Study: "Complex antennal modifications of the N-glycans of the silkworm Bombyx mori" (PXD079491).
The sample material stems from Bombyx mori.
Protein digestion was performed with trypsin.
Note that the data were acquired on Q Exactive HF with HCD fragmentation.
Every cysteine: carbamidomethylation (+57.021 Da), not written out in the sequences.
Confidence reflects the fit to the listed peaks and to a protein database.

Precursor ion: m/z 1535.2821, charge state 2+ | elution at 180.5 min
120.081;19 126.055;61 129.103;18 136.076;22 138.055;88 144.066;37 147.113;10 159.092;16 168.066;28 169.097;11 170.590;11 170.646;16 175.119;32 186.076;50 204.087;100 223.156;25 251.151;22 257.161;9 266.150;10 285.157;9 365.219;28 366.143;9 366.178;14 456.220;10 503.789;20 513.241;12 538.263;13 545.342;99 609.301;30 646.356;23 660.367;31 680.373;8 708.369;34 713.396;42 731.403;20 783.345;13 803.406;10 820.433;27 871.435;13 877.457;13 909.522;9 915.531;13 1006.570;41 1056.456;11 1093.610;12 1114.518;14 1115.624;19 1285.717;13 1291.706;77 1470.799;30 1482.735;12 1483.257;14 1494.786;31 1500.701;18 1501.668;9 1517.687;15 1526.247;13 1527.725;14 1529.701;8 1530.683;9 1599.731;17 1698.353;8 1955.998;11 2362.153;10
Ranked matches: {"HIDTAAVYQDEEQVGQGIAEAIAN[+0.9840]GLVTR": "confident"}
Precursor mass error: +14.5 ppm
Share of listed intensity explained: 36%
Backbone bonds with an ion: 14 of 28
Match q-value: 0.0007
Precursor neutral mass: 3068.550 Da
Residues the ladder does not order: H1-I2, T4-A5, Q9-D10, E11-V14, G15-Q16, G17-E20, A21-I22, G25-T28
Annotated peaks: 175.119 -> y1, 545.342 -> y5, 660.367 -> y6, 731.403 -> y7, 915.531 -> y9, 1285.717 -> y13, 1470.799 -> y15, 1955.998 -> y19, 2362.153 -> y22, 251.151 -> b2, 366.178 -> b3, 538.263 -> b5, 609.301 -> b6, 708.369 -> b7, 871.435 -> b8, 1114.518 -> b10, 1599.731 -> b14, 713.396 -> y7-18, 223.156 -> a2, 680.373 -> a7, 1526.247 -> p-18^2, 285.157 -> int QVG, 136.076 -> Y immonium